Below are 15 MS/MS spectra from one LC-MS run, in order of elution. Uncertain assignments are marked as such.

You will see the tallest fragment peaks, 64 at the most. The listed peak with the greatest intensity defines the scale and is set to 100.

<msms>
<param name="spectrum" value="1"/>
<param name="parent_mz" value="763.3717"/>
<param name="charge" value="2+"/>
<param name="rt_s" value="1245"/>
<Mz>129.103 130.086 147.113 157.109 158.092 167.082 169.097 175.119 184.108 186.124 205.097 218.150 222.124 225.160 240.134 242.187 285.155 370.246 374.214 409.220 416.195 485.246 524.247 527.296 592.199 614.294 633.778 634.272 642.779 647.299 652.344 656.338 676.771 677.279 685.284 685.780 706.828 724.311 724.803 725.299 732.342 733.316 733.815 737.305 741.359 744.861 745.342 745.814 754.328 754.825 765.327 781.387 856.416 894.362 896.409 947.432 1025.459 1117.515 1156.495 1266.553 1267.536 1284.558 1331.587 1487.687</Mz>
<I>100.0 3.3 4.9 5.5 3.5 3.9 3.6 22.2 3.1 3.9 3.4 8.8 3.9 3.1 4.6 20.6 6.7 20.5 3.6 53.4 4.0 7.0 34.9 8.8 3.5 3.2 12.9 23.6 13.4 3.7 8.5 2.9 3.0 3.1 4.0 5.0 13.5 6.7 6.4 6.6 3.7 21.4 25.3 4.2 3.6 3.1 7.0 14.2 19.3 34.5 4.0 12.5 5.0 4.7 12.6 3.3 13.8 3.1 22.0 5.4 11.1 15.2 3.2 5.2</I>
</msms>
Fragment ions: y1-H2O at 157.109, y1-NH3 at 158.092, y1 at 175.119, b2-NH3 at 225.160, b2 at 242.187, b3 at 370.246, y3 at 409.220, y4 at 524.247, y10-H2O²⁺ at 633.778, y10-NH3²⁺ at 634.272, y10²⁺ at 642.779, y5 at 652.344, y11²⁺ at 706.828, y6 at 781.387, y7 at 896.409, y8 at 1025.459, b9 at 1117.515, y9 at 1156.495, y10-H2O at 1266.553, y10-NH3 at 1267.536, y10 at 1284.558
Plausible peptides:
1. LKQMEDEKN(+0.98)SFR (almost certain)
Precursor mass error: +3.0 ppm
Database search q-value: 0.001

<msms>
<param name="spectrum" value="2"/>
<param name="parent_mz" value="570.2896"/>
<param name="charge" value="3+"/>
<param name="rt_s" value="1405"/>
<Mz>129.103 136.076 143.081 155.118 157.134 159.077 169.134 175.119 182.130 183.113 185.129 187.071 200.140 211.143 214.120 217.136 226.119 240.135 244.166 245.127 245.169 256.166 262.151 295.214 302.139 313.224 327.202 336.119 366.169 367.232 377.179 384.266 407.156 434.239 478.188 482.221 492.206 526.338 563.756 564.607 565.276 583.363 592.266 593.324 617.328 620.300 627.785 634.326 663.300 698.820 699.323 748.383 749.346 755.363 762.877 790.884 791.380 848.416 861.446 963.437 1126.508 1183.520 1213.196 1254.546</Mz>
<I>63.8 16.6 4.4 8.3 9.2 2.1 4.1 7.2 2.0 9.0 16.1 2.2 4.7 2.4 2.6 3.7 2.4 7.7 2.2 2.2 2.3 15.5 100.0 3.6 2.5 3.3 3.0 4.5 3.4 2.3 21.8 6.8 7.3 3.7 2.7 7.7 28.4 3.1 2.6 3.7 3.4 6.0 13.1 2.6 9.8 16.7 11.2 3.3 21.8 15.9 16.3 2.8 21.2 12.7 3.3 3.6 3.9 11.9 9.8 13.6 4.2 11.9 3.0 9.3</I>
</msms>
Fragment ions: imm(Y) at 136.076, AA internal at 143.081, AL-CO internal at 157.134, y1 at 175.119, b2-H2O at 182.130, b2-NH3 at 183.113, AL internal at 185.129, b2 at 200.140, AAA internal at 214.120, y2-NH3 at 245.127, ALA internal at 256.166, y2 at 262.151, b3-H2O at 295.214, y5-NH3²⁺ at 302.139, b3 at 313.224, ALAA internal at 327.202, GYD internal at 336.119, y6-H2O²⁺ at 366.169, b4-NH3 at 367.232, y3 at 377.179, b4 at 384.266, AGYD internal at 407.156, y8²⁺ at 482.221, y4 at 492.206, b6 at 526.338, y9²⁺ at 563.756, precursor-NH3³⁺ at 564.607, b7 at 583.363, y10²⁺ at 592.266, y5 at 620.300, y11²⁺ at 627.785, y12²⁺ at 663.300, y13²⁺ at 698.820, y13²⁺+i at 699.323, y6 at 749.346, y14²⁺ at 755.363, y15²⁺ at 790.884, y15²⁺+i at 791.380, y7 at 848.416, b9 at 861.446, y8 at 963.437, y9 at 1126.508, y10 at 1183.520, y11 at 1254.546
Plausible peptides:
1. KALAAAGYDVEKN(+0.98)N(+0.98)SR (almost certain)
Precursor mass error: +2.5 ppm

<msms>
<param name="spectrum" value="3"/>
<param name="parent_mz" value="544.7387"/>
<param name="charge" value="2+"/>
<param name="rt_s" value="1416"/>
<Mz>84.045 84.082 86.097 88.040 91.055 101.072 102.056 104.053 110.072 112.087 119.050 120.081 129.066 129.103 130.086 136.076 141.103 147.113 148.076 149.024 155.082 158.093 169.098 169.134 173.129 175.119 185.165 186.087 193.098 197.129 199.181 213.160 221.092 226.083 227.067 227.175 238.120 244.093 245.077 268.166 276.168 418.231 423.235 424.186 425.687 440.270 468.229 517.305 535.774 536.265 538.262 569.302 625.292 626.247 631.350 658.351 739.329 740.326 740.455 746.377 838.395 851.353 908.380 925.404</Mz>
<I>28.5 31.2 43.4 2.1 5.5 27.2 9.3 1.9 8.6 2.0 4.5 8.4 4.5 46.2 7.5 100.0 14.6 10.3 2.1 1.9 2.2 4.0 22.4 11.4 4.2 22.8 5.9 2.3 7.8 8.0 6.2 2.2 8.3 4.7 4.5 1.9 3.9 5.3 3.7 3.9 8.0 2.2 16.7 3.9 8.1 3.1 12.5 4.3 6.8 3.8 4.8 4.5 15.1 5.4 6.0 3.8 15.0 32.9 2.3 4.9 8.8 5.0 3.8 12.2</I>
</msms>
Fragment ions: imm(Q-NH3) at 84.045, imm(D) at 88.040, imm(Q) at 101.072, imm(R-NH3) at 112.087, imm(F) at 120.081, imm(Y) at 136.076, y1-NH3 at 158.093, y1 at 175.119, a2 at 193.098, b2 at 221.092, y2 at 276.168, y3 at 423.235, y7-H2O²⁺ at 425.687, y4 at 538.262, y5 at 625.292, y6 at 740.326, y7-NH3 at 851.353, y8-NH3 at 908.380, y8 at 925.404
Plausible peptides:
1. YGQN(+0.98)SDFTR (almost certain)
Precursor mass error: +5.3 ppm
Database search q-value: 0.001

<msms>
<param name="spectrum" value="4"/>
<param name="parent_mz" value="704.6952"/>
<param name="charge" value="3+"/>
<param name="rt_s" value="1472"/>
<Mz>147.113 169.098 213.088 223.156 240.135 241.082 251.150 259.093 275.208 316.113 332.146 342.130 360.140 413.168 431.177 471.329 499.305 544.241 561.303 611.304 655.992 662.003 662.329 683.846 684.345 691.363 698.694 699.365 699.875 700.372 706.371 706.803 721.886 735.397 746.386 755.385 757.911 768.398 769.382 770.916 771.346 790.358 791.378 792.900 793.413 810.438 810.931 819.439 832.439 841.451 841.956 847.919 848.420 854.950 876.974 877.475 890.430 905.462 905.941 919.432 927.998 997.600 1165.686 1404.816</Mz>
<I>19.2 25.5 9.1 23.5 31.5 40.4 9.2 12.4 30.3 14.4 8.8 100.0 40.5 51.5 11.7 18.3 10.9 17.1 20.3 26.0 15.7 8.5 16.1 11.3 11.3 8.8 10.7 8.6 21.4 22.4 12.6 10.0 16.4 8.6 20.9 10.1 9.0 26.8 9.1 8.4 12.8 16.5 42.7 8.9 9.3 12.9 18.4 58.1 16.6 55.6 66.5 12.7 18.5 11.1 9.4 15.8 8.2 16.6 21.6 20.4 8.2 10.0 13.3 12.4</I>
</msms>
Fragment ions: y1 at 147.113, y2 at 275.208, y4 at 471.329, y9²⁺ at 499.305, precursor-H2O³⁺ at 698.694, b19²⁺ at 919.432, y9 at 997.600, y11 at 1165.686, y14 at 1404.816
Plausible peptides:
1. S(+79.97)ETAPAAPAAPAPAEKTPVKK (less likely)

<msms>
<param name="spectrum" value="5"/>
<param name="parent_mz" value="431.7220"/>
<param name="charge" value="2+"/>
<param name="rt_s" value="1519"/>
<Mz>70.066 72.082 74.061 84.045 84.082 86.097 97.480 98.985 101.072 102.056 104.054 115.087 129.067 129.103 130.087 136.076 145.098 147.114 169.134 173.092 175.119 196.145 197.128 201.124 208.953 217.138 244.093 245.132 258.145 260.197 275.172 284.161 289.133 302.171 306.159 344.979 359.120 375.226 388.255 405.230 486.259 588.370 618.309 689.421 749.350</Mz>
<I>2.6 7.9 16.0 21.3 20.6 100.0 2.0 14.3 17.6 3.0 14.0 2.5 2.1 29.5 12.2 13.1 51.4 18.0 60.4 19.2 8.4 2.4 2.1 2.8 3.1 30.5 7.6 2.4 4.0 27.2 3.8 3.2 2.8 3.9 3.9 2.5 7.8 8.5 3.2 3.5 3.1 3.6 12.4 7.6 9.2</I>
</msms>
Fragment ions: imm(Q-NH3) at 84.045, imm(K-NH3) at 84.082, imm(L/I) at 86.097, imm(Q) at 101.072, imm(M) at 104.054, y1-H2O at 129.103, y1-NH3 at 130.087, y1 at 147.114, a2 at 217.138, b2 at 245.132, y2 at 260.197, DQN(+0.98) internal at 359.120, y3 at 375.226, y4-NH3 at 486.259, y5 at 618.309, y6 at 749.350
Plausible peptides:
1. LMDQN(+0.98)LK (almost certain)
Precursor mass error: +3.3 ppm
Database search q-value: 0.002

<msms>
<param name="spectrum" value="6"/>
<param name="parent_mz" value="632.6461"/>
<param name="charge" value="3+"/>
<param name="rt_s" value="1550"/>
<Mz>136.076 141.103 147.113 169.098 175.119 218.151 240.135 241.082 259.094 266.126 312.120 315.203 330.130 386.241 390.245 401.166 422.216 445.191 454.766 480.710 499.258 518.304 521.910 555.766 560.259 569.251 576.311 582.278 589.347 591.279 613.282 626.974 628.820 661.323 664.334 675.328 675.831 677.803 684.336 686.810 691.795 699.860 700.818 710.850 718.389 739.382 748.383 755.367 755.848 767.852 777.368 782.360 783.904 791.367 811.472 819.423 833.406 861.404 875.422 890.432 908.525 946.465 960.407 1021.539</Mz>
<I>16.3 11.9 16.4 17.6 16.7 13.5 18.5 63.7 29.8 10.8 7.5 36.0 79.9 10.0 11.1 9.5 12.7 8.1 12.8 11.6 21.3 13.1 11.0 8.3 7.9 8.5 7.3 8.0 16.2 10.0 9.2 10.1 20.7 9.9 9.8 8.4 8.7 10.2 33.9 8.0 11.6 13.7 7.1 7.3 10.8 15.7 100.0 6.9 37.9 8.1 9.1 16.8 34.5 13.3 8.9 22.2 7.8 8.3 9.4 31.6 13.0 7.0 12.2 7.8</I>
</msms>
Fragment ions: y1 at 147.113, y2 at 218.151, AAP internal at 240.135, y3 at 315.203, y4 at 386.241, y9²⁺ at 454.766, precursor-NH3³⁺ at 626.974, b16²⁺ at 755.848, b17-H2O²⁺ at 782.360, b17²⁺ at 791.367, y8 at 811.472, b19²⁺ at 875.422, b11-H3PO4 at 890.432, y9 at 908.525
Plausible peptides:
1. S(+79.97)EAAPAAPAAAPPAEKAPAK (less likely)

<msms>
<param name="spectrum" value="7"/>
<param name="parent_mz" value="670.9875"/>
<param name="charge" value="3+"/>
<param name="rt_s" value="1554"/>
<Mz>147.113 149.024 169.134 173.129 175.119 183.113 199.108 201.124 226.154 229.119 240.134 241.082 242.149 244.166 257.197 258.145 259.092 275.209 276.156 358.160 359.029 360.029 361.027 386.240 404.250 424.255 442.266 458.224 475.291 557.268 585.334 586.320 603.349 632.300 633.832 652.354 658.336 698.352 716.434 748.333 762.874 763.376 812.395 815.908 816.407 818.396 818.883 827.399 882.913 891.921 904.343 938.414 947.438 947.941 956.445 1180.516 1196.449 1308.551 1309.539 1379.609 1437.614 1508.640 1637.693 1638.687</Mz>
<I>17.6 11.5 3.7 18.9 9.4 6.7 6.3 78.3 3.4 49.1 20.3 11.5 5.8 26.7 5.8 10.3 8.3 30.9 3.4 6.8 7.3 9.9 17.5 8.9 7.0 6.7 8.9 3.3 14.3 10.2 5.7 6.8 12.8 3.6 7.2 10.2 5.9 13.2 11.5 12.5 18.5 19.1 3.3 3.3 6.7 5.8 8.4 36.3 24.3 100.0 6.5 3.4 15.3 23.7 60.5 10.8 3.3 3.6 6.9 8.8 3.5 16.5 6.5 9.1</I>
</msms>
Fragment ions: y1 at 147.113, a2 at 201.124, b2 at 229.119, EK-H2O internal at 240.134, EE-H2O internal at 241.082, LQ internal at 242.149, y2-H2O at 257.197, EK internal at 258.145, EE internal at 259.092, y2 at 275.209, b3 at 358.160, y3-H2O at 386.240, y3 at 404.250, y4 at 475.291, y5-H2O at 585.334, y5-NH3 at 586.320, y5 at 603.349, y10²⁺ at 633.832, y11²⁺ at 698.352, y6 at 716.434, y12²⁺ at 762.874, y12²⁺+i at 763.376, y13-H2O²⁺ at 818.396, y13-NH3²⁺ at 818.883, y13²⁺ at 827.399, y14-H2O²⁺ at 882.913, y14²⁺ at 891.921, y15-H2O²⁺ at 947.438, y15-NH3²⁺ at 947.941, y15²⁺ at 956.445
Plausible peptides:
1. VEEEEERCQYLQAEKK (almost certain)
Precursor mass error: +2.1 ppm

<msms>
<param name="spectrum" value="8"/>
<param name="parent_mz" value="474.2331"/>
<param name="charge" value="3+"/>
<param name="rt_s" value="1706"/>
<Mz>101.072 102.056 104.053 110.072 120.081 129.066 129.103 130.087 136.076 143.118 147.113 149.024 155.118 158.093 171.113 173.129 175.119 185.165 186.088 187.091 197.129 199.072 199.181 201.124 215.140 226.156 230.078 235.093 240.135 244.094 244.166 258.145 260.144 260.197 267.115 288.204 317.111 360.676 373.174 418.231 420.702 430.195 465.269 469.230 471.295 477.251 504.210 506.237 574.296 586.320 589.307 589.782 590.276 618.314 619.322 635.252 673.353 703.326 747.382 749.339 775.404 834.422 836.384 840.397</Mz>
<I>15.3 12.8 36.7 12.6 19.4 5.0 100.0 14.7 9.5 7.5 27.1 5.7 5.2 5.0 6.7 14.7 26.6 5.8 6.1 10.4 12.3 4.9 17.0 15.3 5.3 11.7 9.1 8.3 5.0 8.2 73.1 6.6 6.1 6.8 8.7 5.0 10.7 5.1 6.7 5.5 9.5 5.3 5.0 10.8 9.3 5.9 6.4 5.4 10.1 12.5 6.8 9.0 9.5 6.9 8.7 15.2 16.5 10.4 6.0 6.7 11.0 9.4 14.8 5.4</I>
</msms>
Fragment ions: imm(E) at 102.056, imm(M) at 104.053, y1-H2O at 129.103, y1-NH3 at 130.087, y1 at 147.113, b3-H2O²⁺ at 187.091, y2-H2O at 226.156, a2 at 235.093, y2 at 244.166, SN(+0.98)N internal at 317.111, b3-H2O at 373.174, ISN(+0.98)N internal at 430.195, y4 at 471.295, MKED internal at 504.210, y5 at 586.320, b5 at 635.252, y6 at 673.353
Plausible peptides:
1. MMKEDISN(+0.98)NIPK (highly likely)
2. MMKEDISNN(+0.98)IPK (less likely)
The site of the modification is ambiguous.
Precursor mass error: +2.6 ppm
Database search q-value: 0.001

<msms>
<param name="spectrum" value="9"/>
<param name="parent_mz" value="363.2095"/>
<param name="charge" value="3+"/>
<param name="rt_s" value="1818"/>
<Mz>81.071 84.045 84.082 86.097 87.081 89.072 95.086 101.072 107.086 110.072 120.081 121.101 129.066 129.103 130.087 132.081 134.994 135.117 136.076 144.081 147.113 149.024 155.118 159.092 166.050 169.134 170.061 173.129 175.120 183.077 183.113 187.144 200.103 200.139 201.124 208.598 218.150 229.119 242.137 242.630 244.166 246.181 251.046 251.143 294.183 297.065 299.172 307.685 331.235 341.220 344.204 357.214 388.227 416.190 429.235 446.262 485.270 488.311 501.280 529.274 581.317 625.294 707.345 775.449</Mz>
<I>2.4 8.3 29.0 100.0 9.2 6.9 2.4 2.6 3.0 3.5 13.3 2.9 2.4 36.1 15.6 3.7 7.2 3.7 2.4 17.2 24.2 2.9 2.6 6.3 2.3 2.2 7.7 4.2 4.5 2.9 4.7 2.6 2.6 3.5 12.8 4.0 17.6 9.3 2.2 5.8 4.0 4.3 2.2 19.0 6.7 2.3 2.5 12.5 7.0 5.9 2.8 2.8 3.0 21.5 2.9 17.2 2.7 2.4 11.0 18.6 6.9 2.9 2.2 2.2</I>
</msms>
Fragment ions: imm(K-NH3) at 84.082, imm(L/I) at 86.097, y1-H2O at 129.103, y1-NH3 at 130.087, y1 at 147.113, y2-H2O at 200.139, y2-NH3 at 201.124, b4²⁺ at 208.598, y2 at 218.150, DL internal at 229.119, y3 at 331.235, b4 at 416.190, y4-NH3 at 429.235, y4 at 446.262, a5 at 501.280, b5 at 529.274
Plausible peptides:
1. SGRDLIN(+0.98)LAK (almost certain)
Precursor mass error: +3.1 ppm
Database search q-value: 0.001

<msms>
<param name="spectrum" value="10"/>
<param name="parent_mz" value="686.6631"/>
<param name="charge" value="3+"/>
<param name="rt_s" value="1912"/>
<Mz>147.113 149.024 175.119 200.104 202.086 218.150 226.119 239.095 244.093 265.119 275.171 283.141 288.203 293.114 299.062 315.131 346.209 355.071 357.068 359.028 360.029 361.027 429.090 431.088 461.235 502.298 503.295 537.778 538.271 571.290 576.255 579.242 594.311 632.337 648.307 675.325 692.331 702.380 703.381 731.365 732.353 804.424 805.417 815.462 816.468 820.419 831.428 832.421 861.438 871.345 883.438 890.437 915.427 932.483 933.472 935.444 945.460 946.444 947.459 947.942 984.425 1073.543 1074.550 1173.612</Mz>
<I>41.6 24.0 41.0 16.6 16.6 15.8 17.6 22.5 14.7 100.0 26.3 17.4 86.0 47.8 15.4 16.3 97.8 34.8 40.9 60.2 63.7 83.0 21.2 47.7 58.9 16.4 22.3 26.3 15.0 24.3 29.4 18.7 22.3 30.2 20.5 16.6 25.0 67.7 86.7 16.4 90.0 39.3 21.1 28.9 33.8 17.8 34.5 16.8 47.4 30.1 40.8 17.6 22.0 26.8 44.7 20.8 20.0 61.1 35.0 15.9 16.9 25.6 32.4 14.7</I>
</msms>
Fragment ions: y1 at 147.113, AGA internal at 200.104, y2 at 218.150, N(+0.98)AG internal at 244.093, a2 at 265.119, y3 at 275.171, b2 at 293.114, N(+0.98)AGA internal at 315.131, y4 at 346.209, y5 at 461.235, y11²⁺ at 537.778, y6 at 576.255, y12²⁺ at 594.311, y7 at 675.325, b12²⁺ at 692.331, y8 at 732.353, y9 at 831.428, b7 at 871.345, y17²⁺ at 883.438, y10 at 946.444, y18²⁺ at 947.942, b8 at 984.425, y11 at 1074.550
Plausible peptides:
1. YEN(+0.98)GKYDIKDVGVDN(+0.98)AGAK (highly likely)
Precursor mass error: +4.1 ppm

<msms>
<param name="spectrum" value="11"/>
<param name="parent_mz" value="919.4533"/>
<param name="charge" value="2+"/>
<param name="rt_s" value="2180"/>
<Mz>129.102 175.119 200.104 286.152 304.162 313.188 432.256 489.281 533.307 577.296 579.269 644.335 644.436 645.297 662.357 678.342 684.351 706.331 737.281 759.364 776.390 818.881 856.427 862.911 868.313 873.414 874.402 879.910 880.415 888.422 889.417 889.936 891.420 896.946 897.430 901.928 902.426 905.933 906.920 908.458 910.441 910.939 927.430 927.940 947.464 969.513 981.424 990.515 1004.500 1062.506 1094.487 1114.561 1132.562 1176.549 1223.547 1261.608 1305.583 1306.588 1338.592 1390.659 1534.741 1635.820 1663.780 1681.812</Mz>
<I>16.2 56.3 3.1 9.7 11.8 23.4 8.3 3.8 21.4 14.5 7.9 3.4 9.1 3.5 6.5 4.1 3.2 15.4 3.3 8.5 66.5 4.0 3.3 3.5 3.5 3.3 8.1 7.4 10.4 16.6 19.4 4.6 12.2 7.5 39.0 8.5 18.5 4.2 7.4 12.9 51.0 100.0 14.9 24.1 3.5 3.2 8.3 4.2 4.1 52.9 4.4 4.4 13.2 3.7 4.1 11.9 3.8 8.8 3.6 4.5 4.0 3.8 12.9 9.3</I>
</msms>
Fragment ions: y1 at 175.119, AQ internal at 200.104, y2-H2O at 286.152, y2 at 304.162, b3 at 313.188, y3 at 432.256, y4 at 533.307, b5 at 577.296, y5-H2O at 644.335, y5 at 662.357, a6 at 678.342, b6 at 706.331, y6-NH3 at 759.364, y6 at 776.390, y13-NH3²⁺ at 818.881, y14²⁺ at 862.911, y7-H2O at 873.414, y7-NH3 at 874.402, y7 at 891.420, precursor-H2O²⁺ at 910.441, precursor-NH3²⁺ at 910.939, y8 at 1004.500, b9 at 1062.506, y9-H2O at 1114.561, y9 at 1132.562, b10 at 1176.549, y10 at 1261.608, b11 at 1305.583, b13 at 1534.741, b14 at 1663.780
Plausible peptides:
1. IAQLEEQLDNETKER + a sodium ion in place of a proton (+21.982 Da) (site open) (highly likely)

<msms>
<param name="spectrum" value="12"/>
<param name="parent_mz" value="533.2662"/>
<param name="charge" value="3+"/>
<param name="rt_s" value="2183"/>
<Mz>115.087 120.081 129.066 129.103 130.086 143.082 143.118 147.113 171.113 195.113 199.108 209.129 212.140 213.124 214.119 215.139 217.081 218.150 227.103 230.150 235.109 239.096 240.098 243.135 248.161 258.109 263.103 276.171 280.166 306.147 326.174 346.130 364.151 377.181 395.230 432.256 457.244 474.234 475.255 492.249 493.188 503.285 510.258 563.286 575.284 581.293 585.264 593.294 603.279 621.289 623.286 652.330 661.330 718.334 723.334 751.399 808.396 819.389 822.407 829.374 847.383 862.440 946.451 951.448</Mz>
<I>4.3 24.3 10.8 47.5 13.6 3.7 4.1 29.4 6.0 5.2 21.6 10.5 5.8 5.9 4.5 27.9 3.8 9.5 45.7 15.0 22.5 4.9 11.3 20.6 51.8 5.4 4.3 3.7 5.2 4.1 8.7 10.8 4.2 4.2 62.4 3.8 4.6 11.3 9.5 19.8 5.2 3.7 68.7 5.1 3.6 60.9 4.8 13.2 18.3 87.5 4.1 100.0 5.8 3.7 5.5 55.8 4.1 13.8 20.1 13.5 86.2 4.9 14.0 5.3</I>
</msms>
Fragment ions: AA-CO internal at 115.087, imm(F) at 120.081, y1-H2O at 129.103, y1-NH3 at 130.086, AA internal at 143.082, VA-CO internal at 143.118, y1 at 147.113, VA internal at 171.113, EP-CO internal at 199.108, SE internal at 217.081, EP internal at 227.103, y2-H2O at 230.150, FS internal at 235.109, y2 at 248.161, AAN(+0.98) internal at 258.109, N(+0.98)F internal at 263.103, b2 at 276.171, PEV internal at 326.174, FSE internal at 364.151, y3 at 395.230, b4-H2O at 474.234, b4 at 492.249, y4 at 510.258, y5-H2O at 563.286, y5 at 581.293, a5 at 593.294, b5-H2O at 603.279, b5 at 621.289, y6 at 652.330, y7 at 751.399, a7 at 819.389, b7-H2O at 829.374, b7 at 847.383, b8 at 946.451
Plausible peptides:
1. KFSEEPEVAAN(+0.98)FTK (almost certain)
Precursor mass error: +6.0 ppm
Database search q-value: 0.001

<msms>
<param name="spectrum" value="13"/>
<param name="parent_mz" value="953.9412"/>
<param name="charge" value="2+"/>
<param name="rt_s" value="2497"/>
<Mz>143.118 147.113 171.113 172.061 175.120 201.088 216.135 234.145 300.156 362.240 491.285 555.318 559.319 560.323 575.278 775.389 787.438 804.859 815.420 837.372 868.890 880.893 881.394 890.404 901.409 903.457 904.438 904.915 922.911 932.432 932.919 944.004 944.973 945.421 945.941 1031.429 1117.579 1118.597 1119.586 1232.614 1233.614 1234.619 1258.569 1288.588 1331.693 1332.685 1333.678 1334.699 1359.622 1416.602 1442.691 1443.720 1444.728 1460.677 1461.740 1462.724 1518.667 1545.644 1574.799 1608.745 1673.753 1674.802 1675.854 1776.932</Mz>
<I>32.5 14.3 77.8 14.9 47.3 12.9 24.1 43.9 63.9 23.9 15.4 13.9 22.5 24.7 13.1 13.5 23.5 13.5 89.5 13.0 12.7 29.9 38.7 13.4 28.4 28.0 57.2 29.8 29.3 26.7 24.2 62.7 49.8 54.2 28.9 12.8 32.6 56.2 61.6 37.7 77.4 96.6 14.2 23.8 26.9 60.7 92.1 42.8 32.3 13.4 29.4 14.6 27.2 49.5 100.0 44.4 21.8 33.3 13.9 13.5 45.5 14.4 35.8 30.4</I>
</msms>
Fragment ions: a2 at 143.118, y1 at 147.113, b2 at 171.113, y2-H2O at 216.135, y2 at 234.145, b3 at 300.156, y3 at 362.240, y4 at 491.285, b14²⁺ at 837.372, y14²⁺ at 868.890, b15²⁺ at 880.893, b15²⁺+i at 881.394, precursor-NH3²⁺ at 945.421, y8 at 1031.429, y10 at 1258.569, y11 at 1359.622, b12 at 1416.602, y12 at 1460.677, b13 at 1545.644, b14 at 1673.753
Plausible peptides:
1. VAEFTTNLMEEEEKSK with a sodium ion in place of a proton (+21.982 Da); the site is not settled (highly likely)

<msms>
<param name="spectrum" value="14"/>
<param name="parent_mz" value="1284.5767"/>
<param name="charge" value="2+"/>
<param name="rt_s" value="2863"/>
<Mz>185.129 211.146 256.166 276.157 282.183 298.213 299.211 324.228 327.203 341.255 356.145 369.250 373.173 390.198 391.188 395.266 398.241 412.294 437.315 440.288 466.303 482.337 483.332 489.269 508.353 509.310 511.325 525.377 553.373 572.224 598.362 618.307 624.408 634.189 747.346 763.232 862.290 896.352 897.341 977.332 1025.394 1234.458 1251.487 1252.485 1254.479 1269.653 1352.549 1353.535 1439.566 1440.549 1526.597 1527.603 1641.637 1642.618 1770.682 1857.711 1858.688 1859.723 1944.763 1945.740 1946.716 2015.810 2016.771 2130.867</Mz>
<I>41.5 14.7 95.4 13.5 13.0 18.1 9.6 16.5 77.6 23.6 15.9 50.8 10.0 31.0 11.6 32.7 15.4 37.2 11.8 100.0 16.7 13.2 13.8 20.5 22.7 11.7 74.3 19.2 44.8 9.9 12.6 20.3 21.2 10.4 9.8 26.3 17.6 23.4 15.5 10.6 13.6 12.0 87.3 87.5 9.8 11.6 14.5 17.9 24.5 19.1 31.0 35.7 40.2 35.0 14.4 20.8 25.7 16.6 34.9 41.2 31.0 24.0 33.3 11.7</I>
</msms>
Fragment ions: b2 at 185.129, b3 at 256.166, y2 at 276.157, LAL internal at 298.213, AALA internal at 327.203, a4 at 341.255, PEE internal at 356.145, b4 at 369.250, y3-NH3 at 373.173, y3 at 390.198, a5 at 412.294, b5 at 440.288, y4 at 489.269, a6 at 525.377, b6 at 553.373, y5 at 618.307, b7 at 624.408, PEEC(+45.99)E internal at 634.189, y6 at 747.346, PEEC(+45.99)EE internal at 763.232, y7 at 896.352, y8 at 1025.394, y10-NH3 at 1234.458, y10 at 1251.487, y10+i at 1252.485, y11 at 1352.549, y12 at 1439.566, y13 at 1526.597, y13+i at 1527.603, y14 at 1641.637, y15 at 1770.682, y16 at 1857.711, y17 at 1944.763
Plausible peptides:
1. LAALALASSEN(+0.98)SSTPEEC(+45.99)EEVNEK (highly likely)
Precursor mass error: +5.2 ppm
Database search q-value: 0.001

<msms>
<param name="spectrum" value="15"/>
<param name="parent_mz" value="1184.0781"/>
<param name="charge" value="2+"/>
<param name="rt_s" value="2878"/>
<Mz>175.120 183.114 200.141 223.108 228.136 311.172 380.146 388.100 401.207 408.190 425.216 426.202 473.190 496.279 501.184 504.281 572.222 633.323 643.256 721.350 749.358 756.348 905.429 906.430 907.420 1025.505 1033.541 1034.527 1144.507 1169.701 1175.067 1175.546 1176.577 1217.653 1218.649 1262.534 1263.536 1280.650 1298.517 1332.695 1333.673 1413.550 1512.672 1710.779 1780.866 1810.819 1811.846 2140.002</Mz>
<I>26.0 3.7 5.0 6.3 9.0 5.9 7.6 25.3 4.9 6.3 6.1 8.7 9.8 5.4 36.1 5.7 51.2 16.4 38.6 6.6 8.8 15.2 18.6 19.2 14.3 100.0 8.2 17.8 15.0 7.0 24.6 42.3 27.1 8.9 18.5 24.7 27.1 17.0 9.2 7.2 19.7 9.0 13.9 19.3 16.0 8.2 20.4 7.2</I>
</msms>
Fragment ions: y1 at 175.120, a2 at 200.141, b2 at 228.136, b4-H2O at 425.216, b4-NH3 at 426.202, y4 at 504.281, y5 at 633.323, y8 at 906.430, y9 at 1034.527, precursor-H2O²⁺ at 1175.067, precursor-NH3²⁺ at 1175.546, y11 at 1218.649, y12 at 1333.673, y15 at 1710.779, y16 at 1811.846, y19 at 2140.002
Plausible peptides:
1. QVQSLTC(+45.99)EVDALKGTN(+0.98)ESLER (more likely than not)
2. QVQSLTC(+45.99)EVDALKGTNESLER isolated at M+1 (less likely)
The extra dalton could be deamidation or an isotope peak.

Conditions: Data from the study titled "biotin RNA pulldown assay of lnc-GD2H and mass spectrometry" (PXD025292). The sample analysed here came from Mus musculus. The study asks which proteins bind the long non-coding RNA lnc-GD2H in mouse C2C12 myoblasts. Biotinylated lnc-GD2H RNA made by in vitro transcription was incubated with C2C12 protein extract and pulled down with streptavidin beads. A gel band differing from the antisense control was excised for MS identification. Recorded for this sample: strain: C2C12; material: myoblast cell protein extract; treatment: biotinylated lnc-GD2H RNA pulldown; extract: streptavidin RNA pulldown, excised gel band. The enzyme used for digestion was trypsin. Data acquired on Q Exactive.